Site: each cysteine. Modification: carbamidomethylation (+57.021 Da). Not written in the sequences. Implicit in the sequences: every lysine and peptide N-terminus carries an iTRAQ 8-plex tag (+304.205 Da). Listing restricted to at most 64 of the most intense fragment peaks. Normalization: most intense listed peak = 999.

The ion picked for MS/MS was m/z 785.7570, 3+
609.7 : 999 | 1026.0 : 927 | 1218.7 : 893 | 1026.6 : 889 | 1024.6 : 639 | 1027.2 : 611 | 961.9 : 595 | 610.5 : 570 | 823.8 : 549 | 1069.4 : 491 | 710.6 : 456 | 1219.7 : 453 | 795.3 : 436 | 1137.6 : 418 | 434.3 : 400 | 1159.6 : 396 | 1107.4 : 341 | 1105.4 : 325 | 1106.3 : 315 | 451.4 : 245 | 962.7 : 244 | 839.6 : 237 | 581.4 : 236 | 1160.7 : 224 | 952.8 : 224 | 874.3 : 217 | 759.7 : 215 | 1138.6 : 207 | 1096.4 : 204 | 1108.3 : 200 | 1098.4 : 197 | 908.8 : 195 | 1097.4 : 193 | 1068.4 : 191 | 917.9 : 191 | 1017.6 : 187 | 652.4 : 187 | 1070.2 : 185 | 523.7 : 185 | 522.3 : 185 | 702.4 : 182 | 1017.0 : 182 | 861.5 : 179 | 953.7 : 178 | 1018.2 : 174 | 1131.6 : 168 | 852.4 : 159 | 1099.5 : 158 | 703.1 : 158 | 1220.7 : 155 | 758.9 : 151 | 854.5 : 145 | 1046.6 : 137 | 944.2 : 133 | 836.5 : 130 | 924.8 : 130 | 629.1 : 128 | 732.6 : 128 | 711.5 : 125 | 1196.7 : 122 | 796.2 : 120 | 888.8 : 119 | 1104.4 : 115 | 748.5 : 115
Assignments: 434.3 -> b1 | 451.4 -> y1 | 522.3 -> y2 | 581.4 -> b2 | 609.7 -> y8(2+) | 652.4 -> b3 | 710.6 -> y4 | 711.5 -> y4 13C | 795.3 -> y12(2+) | 823.8 -> b12(2+) | 854.5 -> b5 | 861.5 -> y5 | 874.3 -> b13(2+) | 917.9 -> b14(2+) | 961.9 -> y15(2+) | 1024.6 -> b7 | 1137.6 -> b8 | 1138.6 -> b8 13C | 1218.7 -> y8 | 1219.7 -> y8 13C
Top hit: EFADSLGIPFLETSAK, carrying a sodium ion in place of a proton (+21.982 Da) at an undetermined site
Estimated confidence: highly likely
Neutral mass: 2354.249 Da

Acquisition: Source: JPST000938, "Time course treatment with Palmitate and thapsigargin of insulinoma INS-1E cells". Taxonomy: Rattus rattus. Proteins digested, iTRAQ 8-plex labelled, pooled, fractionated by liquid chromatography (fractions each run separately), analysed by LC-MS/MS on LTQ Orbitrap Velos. For digestion, trypsin was used. The spectra come from LTQ Orbitrap Velos, and fragmentation was by CID. The fragment scans are low resolution (about ±0.5 m/z).